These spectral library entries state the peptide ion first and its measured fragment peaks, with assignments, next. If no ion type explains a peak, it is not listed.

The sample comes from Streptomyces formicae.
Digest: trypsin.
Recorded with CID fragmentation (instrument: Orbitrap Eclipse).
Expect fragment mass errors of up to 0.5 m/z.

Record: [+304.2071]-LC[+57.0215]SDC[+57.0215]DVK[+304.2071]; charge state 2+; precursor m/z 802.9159
390.36 (7) (a_1)
418.30 (20) (b_1)
451.31 (32) (y_1)
550.40 (80) (y_2 or a_2)
578.36 (13) (b_2)
665.38 (11) (b_3 or y_3)
780.38 (61) (b_4)
781.19 (11) (b_4 M+1)
793.94 (37) (parent-H2O²⁺)
825.46 (42) (y_4)
940.51 (14) (y_5)
941.47 (6) (y_5 M+1)
1027.54 (18) (y_6)
1055.46 (100) (b_6)
1056.41 (15) (b_6 M+1)
1126.50 (6) (a_7)
1154.57 (43) (b_7)
1155.58 (8) (b_7 M+1)
1170.50 (4) (y_7-NH3)
1187.58 (41) (y_7)
1188.46 (8) (y_7 M+1)
Probability: 99%

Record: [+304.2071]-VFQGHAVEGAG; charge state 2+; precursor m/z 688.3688
404.26 (4) (b_1)
432.17 (3) (y_5)
437.22 (17) (b_5²⁺)
472.85 (49) (b_6²⁺)
503.13 (3) (y_6)
522.36 (50) (b_7²⁺)
551.37 (3) (b_2)
586.89 (73) (b_8²⁺)
615.42 (51) (b_9²⁺)
650.96 (100) (b_10²⁺)
679.45 (28) (b_3)
736.45 (4) (b_4)
873.49 (11) (b_5)
874.48 (1) (b_5 M+1)
944.54 (10) (b_6)
972.40 (3) (y_10)
1043.55 (5) (b_7)
Probability: 99%

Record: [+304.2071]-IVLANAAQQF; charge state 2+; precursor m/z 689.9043
276.13 (19) (y_2-H2O)
294.12 (26) (y_2)
404.17 (9) (y_3-H2O)
405.17 (17) (y_3-NH3)
418.35 (9) (b_1)
422.22 (18) (y_3)
476.23 (8) (y_4-NH3)
493.25 (16) (y_4)
517.40 (19) (b_2)
564.21 (11) (y_5)
630.55 (24) (b_3)
661.23 (5) (y_6-NH3)
678.33 (19) (y_6)
681.05 (58) (parent-H2O²⁺)
701.49 (25) (b_4)
749.36 (9) (y_7)
815.54 (19) (b_5)
862.38 (9) (y_8)
886.59 (43) (b_6)
887.51 (6) (b_6 M+1)
957.63 (98) (b_7)
958.51 (18) (b_7 M+1)
961.55 (8) (y_9)
1085.68 (100) (b_8)
Probability: 99%